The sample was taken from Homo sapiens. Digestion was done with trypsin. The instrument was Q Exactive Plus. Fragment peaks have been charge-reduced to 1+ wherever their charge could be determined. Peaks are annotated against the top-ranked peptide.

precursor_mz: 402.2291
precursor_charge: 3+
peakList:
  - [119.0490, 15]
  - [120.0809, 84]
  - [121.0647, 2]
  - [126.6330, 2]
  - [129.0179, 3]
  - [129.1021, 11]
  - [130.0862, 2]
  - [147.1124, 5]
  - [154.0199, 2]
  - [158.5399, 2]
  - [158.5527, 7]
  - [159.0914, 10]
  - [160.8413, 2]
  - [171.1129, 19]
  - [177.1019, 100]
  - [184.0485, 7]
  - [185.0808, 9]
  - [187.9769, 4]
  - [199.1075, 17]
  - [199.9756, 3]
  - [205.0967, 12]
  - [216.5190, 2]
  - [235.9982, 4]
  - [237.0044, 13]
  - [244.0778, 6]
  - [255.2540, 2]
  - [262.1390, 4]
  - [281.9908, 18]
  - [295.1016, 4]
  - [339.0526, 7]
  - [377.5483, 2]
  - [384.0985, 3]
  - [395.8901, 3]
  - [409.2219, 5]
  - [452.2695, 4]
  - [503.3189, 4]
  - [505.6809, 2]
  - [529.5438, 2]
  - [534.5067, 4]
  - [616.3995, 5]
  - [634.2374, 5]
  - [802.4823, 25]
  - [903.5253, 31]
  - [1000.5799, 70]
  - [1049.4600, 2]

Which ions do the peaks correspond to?
147.1124 is y1, 262.1390 is y2, 503.3189 is y4, 616.3995 is y5, 802.4823 is y6, 903.5253 is y7, 452.2695 is y7 2+, 1000.5799 is y8, 205.0967 is b2, 129.1021 is y1-H2O, 130.0862 is y1-NH3, 177.1019 is a2, 171.1129 is internal-PT-CO, 199.1075 is internal-PT, 120.0809 is imm(F), 159.0914 is imm(W)

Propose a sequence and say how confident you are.
GFPTWLKLDK (0.99)

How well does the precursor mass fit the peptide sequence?
The theoretical m/z is 402.2290, which gives an error of +0.2 ppm.